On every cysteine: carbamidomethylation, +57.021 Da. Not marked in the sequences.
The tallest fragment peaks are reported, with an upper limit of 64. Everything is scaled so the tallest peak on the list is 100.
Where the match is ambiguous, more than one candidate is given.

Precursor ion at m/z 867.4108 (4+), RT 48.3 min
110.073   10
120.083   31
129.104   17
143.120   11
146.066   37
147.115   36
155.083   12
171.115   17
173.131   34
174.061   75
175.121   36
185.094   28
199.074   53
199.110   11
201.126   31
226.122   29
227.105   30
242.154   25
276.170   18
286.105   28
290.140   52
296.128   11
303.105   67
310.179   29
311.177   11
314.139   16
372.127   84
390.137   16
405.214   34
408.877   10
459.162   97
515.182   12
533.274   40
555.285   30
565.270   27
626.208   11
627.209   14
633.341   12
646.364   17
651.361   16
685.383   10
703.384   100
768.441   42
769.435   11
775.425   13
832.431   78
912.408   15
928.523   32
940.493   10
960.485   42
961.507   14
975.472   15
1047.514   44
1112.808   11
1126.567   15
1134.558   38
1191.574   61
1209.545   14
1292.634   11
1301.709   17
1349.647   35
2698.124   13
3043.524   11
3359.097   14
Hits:
1) [Acetyl]-MESSPESLQPLEHGVAAGPASGTGSSQEGLQETR | 90%
PTMs: acetylation on the N-terminus | Calculated mass: 3465.5954 Da | Precursor mass error: +5.4 ppm | Matched intensity: 67% | Neutral mass: 3465.614 Da | Residues whose order the peaks leave open: S4-S21
Interpreted peaks:
  175.121 y1
  276.170 y2
  405.214 y3
  533.274 y4
  646.364 y5
  703.384 y6
  832.431 y7
  960.485 y8
  1047.514 y9
  1134.558 y10
  1191.574 y11
  1292.634 y12
  1349.647 y13
  174.061 b1
  303.105 b2
  390.137 b3
  372.127 b3-H2O
  459.162 b4-H2O
  146.066 a1
  143.120 internal-VA-CO
  155.083 internal-GP
  171.115 internal-VA
  173.131 internal-SL-CO
  185.094 internal-SP
  199.110 internal-PE-CO
  201.126 internal-SL
  226.122 internal-QP
  227.105 internal-PE
  242.154 internal-LQ
  296.128 internal-SPE-H2O
  314.139 internal-SPE
  555.285 internal-PESLQ
  633.341 internal-PLEHGV
  110.073 H immonium

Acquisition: Organism: Homo sapiens. The proteins had been digested by trypsin. The fragmentation method was HCD.